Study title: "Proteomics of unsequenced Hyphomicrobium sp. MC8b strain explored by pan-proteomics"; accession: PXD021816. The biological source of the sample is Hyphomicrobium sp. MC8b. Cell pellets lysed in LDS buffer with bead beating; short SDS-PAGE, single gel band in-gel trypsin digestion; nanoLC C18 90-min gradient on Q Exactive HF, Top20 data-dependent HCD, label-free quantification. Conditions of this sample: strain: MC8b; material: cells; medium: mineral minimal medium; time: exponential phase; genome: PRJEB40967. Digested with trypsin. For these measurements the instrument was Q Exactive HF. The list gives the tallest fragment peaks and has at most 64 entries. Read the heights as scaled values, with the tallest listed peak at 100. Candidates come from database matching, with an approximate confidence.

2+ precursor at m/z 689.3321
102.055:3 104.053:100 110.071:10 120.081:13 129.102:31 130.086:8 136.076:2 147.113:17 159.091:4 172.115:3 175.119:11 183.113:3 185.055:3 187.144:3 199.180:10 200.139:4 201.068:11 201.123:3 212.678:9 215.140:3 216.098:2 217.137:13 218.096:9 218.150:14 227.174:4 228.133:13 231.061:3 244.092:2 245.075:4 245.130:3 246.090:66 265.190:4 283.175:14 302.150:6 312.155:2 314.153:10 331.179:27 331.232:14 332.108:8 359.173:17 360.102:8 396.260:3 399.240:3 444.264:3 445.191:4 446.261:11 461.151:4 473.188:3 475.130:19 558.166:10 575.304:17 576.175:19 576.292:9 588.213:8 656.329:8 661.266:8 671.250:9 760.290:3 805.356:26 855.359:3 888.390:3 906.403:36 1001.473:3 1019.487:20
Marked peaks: imm(E) (102.055); imm(M) (104.053); y1-H2O+ (129.102); y1-NH3+ (130.086); y1+ (147.113); internal LT-CO (187.144); internal IL-CO (199.180); y2-H2O+ (200.139); y2-NH3+ (201.123); internal LT (215.140); internal MI-CO (217.137); a3+ (218.096); y2+ (218.150); internal IL (227.174); internal N[+0.9840]D (231.061); internal DE (245.075); internal MI (245.130); b3+ (246.090); a4+ (331.179); y3+ (331.232); internal TN[+0.9840]D (332.108); b4+ (359.173); internal N[+0.9840]DE (360.102); y8-NH3++ (445.191); y4+ (446.261); internal TN[+0.9840]DE (461.151); internal DEDI (473.188); internal N[+0.9840]DED (475.130); y5+ (575.304); y7+ (805.356); y8-H2O+ (888.390); y8+ (906.403); y9-H2O+ (1001.473); y9+ (1019.487)
Proposed peptides:
1. GGMILTN[+0.9840]DEDIAK: high, 95%
PTMs: deamidation on N7
Calculated monoisotopic mass: 1376.6493 Da
Matched intensity: 71%
Bond coverage: 9 of 12
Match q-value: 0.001
From protein: Serine hydroxymethyltransferase (glyA, A0A1I7NFB8)